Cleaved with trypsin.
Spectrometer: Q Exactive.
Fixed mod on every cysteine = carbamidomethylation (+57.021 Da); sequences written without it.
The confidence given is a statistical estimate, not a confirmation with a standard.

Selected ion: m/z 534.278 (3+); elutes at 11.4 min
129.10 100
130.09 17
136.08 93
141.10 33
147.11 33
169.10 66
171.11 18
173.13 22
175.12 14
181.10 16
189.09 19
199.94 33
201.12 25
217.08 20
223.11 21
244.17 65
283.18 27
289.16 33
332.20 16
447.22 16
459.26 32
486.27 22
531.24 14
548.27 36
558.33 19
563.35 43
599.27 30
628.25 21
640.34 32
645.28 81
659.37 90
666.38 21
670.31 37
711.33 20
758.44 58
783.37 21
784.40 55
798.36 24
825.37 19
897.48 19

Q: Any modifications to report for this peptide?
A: None to report.

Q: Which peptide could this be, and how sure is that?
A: SEKADNPTVTVSQPK (confidence 0.99)

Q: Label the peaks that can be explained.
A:
129.10,y1-H2O
130.09,y1-NH3
147.11,y1
189.09,a2
217.08,b2
244.17,y2
459.26,y4
531.24,b5
558.33,y5
628.25,b6-NH3
645.28,b6
659.37,y6
758.44,y7
825.37,b8-H2O

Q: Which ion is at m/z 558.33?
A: It is y5 at m/z 558.33: the last 5 residues (VSQPK), charge 1+.

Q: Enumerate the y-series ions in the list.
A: y1, y2, y4, y5, y6 and y7.